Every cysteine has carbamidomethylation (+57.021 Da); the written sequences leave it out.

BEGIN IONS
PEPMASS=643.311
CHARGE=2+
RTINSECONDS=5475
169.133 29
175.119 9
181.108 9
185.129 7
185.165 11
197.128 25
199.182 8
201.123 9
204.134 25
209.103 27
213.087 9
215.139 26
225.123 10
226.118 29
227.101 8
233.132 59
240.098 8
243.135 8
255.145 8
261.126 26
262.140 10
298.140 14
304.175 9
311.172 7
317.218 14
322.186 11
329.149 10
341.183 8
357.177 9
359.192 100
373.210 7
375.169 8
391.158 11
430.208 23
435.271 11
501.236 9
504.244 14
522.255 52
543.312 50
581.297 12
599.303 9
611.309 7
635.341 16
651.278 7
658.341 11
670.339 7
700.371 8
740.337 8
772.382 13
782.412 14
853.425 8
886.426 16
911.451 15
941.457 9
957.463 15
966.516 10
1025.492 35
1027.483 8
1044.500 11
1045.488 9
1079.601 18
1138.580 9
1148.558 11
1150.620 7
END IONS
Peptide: M(+15.99)LNEFIYPDK [99%]
Modified residues: oxidation on M1
Molecular formula: C59H88N12O18S
Monoisotopic mass: 1284.6060 Da
Matched intensity: 42%
Backbone bonds with an ion: 8 of 9
Protein: DNA-directed RNA polymerase subunit alpha (rpoA, O66483)
Residues: 1-10
Taxon: Aquifex aeolicus
Order taken from the database: D9-K10
Peak identities:
- 262.140: y(2)
- 359.192: y(3)
- 522.255: y(4)
- 635.341: y(5)
- 782.412: y(6)
- 911.451: y(7)
- 1025.492: y(8)
- 1138.580: y(9)
- 261.126: b(2)
- 375.169: b(3)
- 651.278: b(5)
- 341.183: y(3)-H2O
- 504.244: y(4)-H2O
- 197.128: b(2)-CH4SO
- 311.172: b(3)-CH4SO
- 233.132: a(2)
- 611.309: precursor-CH4SO^2+
- 357.177: LNE internal
- 391.158: NEF internal
Probably co-isolated: EIEQVATISANNDPEIGK (3+), giving y(2) 204.134, b(2) 243.135, y(3) 317.218, y(5) 543.312, b(5) 599.303, y(6) 658.341, b(6) 670.339, y(7) 772.382, y(8) 886.426, y(9) 957.463, y(10) 1044.500

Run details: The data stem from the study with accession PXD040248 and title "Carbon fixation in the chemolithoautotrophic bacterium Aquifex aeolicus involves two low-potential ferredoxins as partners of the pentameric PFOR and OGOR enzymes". Species sampled: Aquifex aeolicus. Sample conditions: strain: VF5; material: cells; medium: SME mineral medium with thiosulfate under H2/CO2; time: late exponential phase; extract: total protein extract (5% SDS), S-Trap digestion. Protease for the digest: trypsin. Which instrument and fragmentation? Q Exactive and HCD.